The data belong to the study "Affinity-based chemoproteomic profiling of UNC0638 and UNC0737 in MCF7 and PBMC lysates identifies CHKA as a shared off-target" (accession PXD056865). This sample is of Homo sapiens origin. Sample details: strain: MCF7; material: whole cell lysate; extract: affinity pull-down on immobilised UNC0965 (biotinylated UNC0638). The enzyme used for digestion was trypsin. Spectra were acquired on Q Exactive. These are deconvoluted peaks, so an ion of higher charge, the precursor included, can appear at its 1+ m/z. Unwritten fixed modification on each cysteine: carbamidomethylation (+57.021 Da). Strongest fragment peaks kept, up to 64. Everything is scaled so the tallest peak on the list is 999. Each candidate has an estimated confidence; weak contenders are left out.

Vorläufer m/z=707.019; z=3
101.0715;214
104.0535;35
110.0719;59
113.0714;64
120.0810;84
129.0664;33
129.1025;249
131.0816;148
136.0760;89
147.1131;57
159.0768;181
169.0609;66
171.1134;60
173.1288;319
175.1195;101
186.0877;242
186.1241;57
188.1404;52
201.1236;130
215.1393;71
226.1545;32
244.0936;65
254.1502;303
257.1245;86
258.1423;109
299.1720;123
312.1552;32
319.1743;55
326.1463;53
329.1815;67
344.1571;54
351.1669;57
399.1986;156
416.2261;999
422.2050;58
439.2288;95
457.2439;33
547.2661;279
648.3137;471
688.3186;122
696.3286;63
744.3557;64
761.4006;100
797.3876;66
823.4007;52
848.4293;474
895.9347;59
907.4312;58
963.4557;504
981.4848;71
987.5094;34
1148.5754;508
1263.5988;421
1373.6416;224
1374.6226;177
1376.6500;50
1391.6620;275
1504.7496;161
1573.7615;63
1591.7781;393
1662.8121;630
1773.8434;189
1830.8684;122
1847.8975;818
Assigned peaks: y1 +R 175.1195, y3 +GS 319.1743, y4 +P 416.2261, y5 +M 547.2661, y6 +T 648.3137, y7 +L 761.4006, y8 +S 848.4293, y9 +D 963.4557, y11 +GK 1148.5754, y12 +N[Deamidated] 1263.5988, y13 +Q 1391.6620, y13 2+ 696.3286, y14 +I 1504.7496, y15 +S 1591.7781, y16 +A 1662.8121, y17 2+ +Q 895.9347, y18 +G 1847.8975, b2 +AS 159.0768, b4 +LG 329.1815, b5 +Q 457.2439, y4-NH3 399.1986, y13-H2O 1373.6416, y13-NH3 1374.6226, y14-NH3 2+ 744.3557, y15-H2O 1573.7615, y16-NH3 2+ 823.4007, y17-NH3 1773.8434, y18-NH3 1830.8684, b3-H2O 254.1502, b5-H2O 439.2288, a2 131.0816, internal-LG 171.1134, internal-SL-CO 173.1288, internal-GQ 186.0877, internal-GK 186.1241, internal-SL 201.1236, internal-LT 215.1393, internal-QN[Deamidated] 244.0936, internal-GQA 257.1245, internal-LGQ 299.1720, internal-GQAS 344.1571, immonium Q 101.0715, immonium M 104.0535
Candidate: ASLGQASIQN[Deamidated]GKDSLTMPGSR
Confidence in the match: 0.99
Other candidates: none
Formula: C86H147N27O33S | Calculated monoisotopic mass: 2118.0375 Da | Cleavages seen: 17 of 20 | Species: Homo sapiens | Residues whose order the peaks leave open: A1-S2, G11-K12, G19-S20